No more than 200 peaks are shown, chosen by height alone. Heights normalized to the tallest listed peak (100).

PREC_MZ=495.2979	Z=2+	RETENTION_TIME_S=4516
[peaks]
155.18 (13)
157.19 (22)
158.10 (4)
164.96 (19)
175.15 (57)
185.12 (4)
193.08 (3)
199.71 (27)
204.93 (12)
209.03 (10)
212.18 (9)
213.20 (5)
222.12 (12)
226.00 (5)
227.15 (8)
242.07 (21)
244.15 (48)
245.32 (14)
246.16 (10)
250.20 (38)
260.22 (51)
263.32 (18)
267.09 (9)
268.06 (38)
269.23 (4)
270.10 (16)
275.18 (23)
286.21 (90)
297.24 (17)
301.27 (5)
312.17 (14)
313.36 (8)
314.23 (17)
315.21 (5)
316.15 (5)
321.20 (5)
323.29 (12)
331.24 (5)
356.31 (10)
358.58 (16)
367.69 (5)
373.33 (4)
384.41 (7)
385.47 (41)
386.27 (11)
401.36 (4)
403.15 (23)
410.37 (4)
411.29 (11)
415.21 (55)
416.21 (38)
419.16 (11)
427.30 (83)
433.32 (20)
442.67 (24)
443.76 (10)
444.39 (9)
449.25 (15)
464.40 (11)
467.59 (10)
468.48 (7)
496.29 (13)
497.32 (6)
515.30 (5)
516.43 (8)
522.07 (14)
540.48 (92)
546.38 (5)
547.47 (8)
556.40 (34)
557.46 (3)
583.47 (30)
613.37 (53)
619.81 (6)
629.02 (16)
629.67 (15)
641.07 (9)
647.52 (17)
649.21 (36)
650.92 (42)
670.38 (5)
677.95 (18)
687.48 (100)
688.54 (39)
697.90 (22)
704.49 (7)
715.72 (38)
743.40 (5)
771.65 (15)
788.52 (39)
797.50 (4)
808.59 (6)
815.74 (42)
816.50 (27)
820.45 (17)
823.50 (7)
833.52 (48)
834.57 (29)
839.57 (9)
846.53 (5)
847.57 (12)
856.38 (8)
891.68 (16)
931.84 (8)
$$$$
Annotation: 175.15 -> y1 | 331.24 -> y2 | 444.39 -> y3 | 704.49 -> y5 | 185.12 -> b2 | 286.21 -> b3 | 433.32 -> b4 | 546.38 -> b5 | 314.23 -> y2-NH3 | 415.21 -> b4-H2O | 797.50 -> b7-H2O | 157.19 -> a2 or y1-H2O
ID: (fo)-GVTFLLRR
Chance of being right: 0.90
Modifications: formylation on the N-terminus
Monoisotopic mass: 988.5818 Da
Mass error: -0.6 ppm
Species: Homo sapiens

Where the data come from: The sample is from Homo sapiens. Experimental condition: material: blood plasma, immunodepleted of 14 abundant proteins. The digest was prepared with trypsin. Acquisition: CID on LTQ Orbitrap Elite. Expect fragment mass errors of up to 0.5 m/z.